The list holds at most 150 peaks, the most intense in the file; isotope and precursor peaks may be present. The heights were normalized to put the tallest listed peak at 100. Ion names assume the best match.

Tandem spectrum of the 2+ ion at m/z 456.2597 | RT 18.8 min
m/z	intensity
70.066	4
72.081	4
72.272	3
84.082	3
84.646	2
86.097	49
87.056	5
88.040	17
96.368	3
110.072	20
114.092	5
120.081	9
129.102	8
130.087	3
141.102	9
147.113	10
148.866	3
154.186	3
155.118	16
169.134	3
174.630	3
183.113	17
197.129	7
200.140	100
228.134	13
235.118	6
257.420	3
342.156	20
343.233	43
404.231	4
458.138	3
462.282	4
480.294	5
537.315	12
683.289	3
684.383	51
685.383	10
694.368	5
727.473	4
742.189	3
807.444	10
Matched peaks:
  147.113 y1
  343.233 y3
  480.294 y4
  537.315 y5
  684.383 y6
  228.134 b2
  129.102 y1-18
  130.087 y1-17
  462.282 y4-18
  87.056 a1
  200.140 a2
  169.134 PV-28 internal
  197.129 PV internal
  235.118 HP internal
  342.156 FGH internal
  70.066 immonium P
  72.081 immonium V
  84.082 immonium K-17
  86.097 immonium L/I
  110.072 immonium H
  120.081 immonium F
  685.383 y6 isotope
Best candidate: NIFGHPVK (very strong)
Modifications: none
Formula: C43H66N12O10
Calculated monoisotopic mass: 910.5025 Da
Protein: Pyruvate:ferredoxin oxidoreductase (nifJ, B0MBA7)
Stretches of unproven order: N1-I2, P6-V7

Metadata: Species in the dataset: Anaerostipes caccae and Pseudoramibacter alactolyticus. Conditions of this sample: material: cells; time: mid-exponential phase. The proteins had been digested by trypsin. Fragment spectra were generated by HCD and measured on Q Exactive.